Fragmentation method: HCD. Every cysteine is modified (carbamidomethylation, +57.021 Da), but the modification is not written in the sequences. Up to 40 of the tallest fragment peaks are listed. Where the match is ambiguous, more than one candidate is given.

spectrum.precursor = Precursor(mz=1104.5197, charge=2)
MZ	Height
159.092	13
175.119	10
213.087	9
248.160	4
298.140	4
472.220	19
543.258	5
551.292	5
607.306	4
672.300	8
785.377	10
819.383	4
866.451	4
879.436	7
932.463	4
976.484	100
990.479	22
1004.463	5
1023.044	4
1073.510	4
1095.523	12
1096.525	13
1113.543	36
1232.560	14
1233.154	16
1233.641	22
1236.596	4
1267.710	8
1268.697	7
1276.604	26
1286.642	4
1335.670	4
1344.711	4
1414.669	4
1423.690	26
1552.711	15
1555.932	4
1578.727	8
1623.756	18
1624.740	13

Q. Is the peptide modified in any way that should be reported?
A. The answer is no.

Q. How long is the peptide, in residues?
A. 18 residues long.

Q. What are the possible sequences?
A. IDWGLAEFYHPAQEYNVR (0.90)

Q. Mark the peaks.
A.
m/z 175.12: y1
m/z 551.29: y4
m/z 879.44: y7
m/z 976.48: y8
m/z 1113.54: y9
m/z 1276.60: y10
m/z 1423.69: y11
m/z 1552.71: y12
m/z 1623.76: y13
m/z 990.48: y16++
m/z 472.22: b4
m/z 785.38: b7
m/z 932.46: b8
m/z 1095.52: b9
m/z 1232.56: b10
m/z 1096.53: y9-NH3
m/z 159.09: imm(W)